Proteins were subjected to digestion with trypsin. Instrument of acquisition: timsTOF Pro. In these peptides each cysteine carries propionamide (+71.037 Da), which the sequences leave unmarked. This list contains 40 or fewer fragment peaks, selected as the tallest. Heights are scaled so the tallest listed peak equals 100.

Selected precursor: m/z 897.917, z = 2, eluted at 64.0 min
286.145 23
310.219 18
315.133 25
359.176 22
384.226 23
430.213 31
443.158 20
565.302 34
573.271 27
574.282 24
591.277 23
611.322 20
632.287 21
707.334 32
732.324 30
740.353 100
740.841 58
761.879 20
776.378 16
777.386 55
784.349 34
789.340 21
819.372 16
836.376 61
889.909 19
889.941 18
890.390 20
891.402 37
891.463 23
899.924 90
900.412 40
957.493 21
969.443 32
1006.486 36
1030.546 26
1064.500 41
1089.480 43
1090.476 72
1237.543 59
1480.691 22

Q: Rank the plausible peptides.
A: AGVMAQCGGLECMLNR
Confidence: 99%

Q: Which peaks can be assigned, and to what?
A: 359.18 = b4+, 430.21 = b5+, 707.33 = y5+, 732.32 = b7+, 784.35 = y13++, 789.34 = b8+, 836.38 = y6+, 1006.49 = y8+, 1237.54 = y10+

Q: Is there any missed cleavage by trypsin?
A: No missed sites.